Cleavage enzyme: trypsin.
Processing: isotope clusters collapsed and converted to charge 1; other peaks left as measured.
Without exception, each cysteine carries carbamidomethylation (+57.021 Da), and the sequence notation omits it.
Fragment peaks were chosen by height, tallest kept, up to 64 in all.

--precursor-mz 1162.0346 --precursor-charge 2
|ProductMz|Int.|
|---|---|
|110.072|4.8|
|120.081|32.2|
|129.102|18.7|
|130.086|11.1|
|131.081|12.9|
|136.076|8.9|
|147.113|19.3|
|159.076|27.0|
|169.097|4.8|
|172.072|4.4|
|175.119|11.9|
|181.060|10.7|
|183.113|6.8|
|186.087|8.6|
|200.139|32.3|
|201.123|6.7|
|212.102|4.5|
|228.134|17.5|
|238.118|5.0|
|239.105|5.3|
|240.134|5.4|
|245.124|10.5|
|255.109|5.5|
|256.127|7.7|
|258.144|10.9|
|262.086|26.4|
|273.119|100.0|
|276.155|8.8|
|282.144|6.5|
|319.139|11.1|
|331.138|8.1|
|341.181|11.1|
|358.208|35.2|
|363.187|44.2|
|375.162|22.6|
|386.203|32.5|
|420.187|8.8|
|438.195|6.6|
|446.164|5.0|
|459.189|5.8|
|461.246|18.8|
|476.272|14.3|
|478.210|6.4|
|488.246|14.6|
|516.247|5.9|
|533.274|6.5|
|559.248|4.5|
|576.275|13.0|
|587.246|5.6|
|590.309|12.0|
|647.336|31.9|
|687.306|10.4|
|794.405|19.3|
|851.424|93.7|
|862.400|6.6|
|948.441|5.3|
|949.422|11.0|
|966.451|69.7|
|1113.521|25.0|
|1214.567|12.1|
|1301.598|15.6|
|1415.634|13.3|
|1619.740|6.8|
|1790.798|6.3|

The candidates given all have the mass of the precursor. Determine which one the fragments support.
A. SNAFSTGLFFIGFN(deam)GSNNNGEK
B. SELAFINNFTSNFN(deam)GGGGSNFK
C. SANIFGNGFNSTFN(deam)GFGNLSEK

Option C: SANIFGNGFNSTFN(deam)GFGNLSEK.

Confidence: 99%
Ion assignments: {"147.11": "y1", "276.16": "y2", "363.19": "y3", "476.27": "y4", "590.31": "y5", "647.34": "y6", "794.41": "y7", "851.42": "y8", "966.45": "y9", "1113.52": "y10", "1214.57": "y11", "1301.60": "y12", "1415.63": "y13", "1619.74": "y15", "1790.80": "y17", "159.08": "b2", "273.12": "b3", "386.20": "b4", "533.27": "b5", "129.10": "y1-H2O", "130.09": "y1-NH3", "258.14": "y2-H2O", "948.44": "y9-H2O", "949.42": "y9-NH3", "255.11": "b3-H2O", "516.25": "b5-NH3", "687.31": "b7-NH3", "131.08": "a2", "245.12": "a3", "358.21": "a4", "172.07": "int. GN", "183.11": "int. LS-H2O", "186.09": "int. AN", "200.14": "int. NI-CO", "201.12": "int. LS", "228.13": "int. NI", "319.14": "int. FGN", "120.08": "imm. F"}